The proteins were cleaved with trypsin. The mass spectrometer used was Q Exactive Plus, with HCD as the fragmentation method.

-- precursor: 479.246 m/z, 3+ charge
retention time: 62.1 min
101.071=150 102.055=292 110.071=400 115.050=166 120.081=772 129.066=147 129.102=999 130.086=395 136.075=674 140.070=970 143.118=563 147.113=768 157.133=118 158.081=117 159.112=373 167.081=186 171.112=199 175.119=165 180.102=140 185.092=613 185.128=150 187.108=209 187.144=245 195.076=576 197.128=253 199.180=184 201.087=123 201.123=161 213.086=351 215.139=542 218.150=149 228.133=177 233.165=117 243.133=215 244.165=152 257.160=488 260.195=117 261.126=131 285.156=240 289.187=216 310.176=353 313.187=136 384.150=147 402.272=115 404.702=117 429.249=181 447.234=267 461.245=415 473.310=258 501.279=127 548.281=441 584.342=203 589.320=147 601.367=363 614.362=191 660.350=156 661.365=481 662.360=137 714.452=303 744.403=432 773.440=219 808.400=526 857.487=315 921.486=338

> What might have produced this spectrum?
ETGGGIIM(+15.99)ITHYK - 0.99

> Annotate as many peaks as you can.
147.113 y1 +K, 310.176 y2 +Y, 447.234 y3 +H, 548.281 y4 +T, 661.365 y5 +I, 808.400 y6 +M(+15.99), 404.702 y6++, 921.486 y7 +I, 461.245 y7++, 129.102 y1-H2O, 130.086 y1-NH3, 744.403 y6-CH4SO, 857.487 y7-CH4SO, 429.249 y7-CH4SO++, 213.086 b2-H2O, 384.150 b5-H2O, 102.055 a1, 228.133 internal GGI, 285.156 internal GGGI, 110.071 imm(H), 136.075 imm(Y)